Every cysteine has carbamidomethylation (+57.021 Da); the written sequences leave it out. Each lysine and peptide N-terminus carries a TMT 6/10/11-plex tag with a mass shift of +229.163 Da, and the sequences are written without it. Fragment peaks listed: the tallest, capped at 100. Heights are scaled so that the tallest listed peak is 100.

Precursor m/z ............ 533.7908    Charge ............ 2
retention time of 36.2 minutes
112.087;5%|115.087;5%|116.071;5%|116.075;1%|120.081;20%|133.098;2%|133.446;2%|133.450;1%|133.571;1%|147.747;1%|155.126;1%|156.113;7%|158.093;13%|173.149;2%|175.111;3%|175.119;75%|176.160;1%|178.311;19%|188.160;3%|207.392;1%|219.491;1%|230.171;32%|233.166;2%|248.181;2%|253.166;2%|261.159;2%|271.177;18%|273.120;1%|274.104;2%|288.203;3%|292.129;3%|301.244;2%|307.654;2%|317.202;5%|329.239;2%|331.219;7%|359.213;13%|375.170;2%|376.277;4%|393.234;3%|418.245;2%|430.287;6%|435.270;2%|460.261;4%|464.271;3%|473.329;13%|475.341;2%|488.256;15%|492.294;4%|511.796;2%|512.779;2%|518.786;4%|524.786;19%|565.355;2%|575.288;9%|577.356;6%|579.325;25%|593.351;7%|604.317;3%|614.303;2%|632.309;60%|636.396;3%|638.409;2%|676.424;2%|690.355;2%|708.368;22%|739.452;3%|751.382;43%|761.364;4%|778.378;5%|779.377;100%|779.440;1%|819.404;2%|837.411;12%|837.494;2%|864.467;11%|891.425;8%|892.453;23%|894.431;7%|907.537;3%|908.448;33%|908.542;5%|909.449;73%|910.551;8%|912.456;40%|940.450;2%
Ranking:
- EESGFLR | 0.99
Elemental formula: C44[13C]4H76N11[15N]O15; Order taken from the database: none
Explained peaks:
175.119 y(1)
288.203 y(2)
435.270 y(3)
492.294 y(4)
579.325 y(5)
708.368 y(6)
359.213 b(1)
488.256 b(2)
575.288 b(3)
632.309 b(4)
779.377 b(5)
892.453 b(6)
158.093 y(1)-NH3
271.177 y(2)-NH3
418.245 y(3)-NH3
690.355 y(6)-H2O
614.303 b(4)-H2O
761.364 b(5)-H2O
331.219 a(1)
460.261 a(2)
604.317 a(4)
751.382 a(5)
864.467 a(6)
524.786 precursor-H2O++
233.166 int(FL-CO)
261.159 int(FL)
274.104 int(ESG)
292.129 int(SGF)
112.087 imm. R-NH3
120.081 imm. F
230.171 whole tag

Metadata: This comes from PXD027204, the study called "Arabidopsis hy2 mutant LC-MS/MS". Taxonomy: Arabidopsis thaliana. Sample details: strain: Col-4; material: seedlings; genotype: wild type; medium: half-strength Murashige and Skoog, 1% sucrose, agar; fraction: 5. Enzyme used for proteolysis: trypsin. MS instrument: Orbitrap Fusion Lumos | fragmentation: HCD.